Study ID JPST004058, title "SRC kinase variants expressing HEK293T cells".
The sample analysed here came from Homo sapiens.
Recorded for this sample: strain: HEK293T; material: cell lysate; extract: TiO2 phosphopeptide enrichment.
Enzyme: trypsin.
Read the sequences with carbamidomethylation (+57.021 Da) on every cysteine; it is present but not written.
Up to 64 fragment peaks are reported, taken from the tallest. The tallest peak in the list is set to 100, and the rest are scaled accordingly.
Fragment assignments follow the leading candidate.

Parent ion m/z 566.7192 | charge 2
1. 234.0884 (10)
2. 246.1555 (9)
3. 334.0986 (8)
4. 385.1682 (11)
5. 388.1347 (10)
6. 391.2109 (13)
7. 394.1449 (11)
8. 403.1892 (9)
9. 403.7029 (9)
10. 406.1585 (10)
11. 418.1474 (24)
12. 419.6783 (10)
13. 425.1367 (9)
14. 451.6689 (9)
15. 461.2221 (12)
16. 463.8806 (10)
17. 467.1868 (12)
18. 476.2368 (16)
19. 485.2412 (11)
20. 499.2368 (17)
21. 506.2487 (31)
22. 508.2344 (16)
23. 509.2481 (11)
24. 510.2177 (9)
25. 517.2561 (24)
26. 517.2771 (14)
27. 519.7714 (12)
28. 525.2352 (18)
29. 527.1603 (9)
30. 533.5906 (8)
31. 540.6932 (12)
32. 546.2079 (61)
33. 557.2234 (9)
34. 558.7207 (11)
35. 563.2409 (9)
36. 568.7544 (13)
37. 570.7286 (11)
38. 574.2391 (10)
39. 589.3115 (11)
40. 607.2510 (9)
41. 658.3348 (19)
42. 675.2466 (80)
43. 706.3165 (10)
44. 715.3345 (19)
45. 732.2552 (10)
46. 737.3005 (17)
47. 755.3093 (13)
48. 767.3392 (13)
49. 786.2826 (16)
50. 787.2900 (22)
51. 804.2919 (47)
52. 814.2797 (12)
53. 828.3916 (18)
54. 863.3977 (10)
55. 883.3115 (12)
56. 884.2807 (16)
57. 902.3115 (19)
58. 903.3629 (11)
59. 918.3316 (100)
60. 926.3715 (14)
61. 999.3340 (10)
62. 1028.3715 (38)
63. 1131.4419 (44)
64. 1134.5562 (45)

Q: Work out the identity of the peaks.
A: 918.3316 = y(7); 675.2466 = y(5); 546.2079 = y(4); 804.2919 = y(6); 786.2826 = y(6)-H2O; 246.1555 = y(2)

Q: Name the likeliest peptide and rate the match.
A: DVNEEY(+79.97)GAR
Probability correct: 0.99
Other possibilities: n/a

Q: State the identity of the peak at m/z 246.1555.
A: m/z: 246.1555 | Ion: y(2) | Description: the last 2 residues (AR), charge 1+

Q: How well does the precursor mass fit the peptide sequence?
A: Error in ppm: +0.4 (calculated m/z 566.7190).

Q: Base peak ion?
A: The ion y(7) gives the peak at m/z 918.3316; it corresponds to the last 7 residues (NEEYGAR), charge 1+.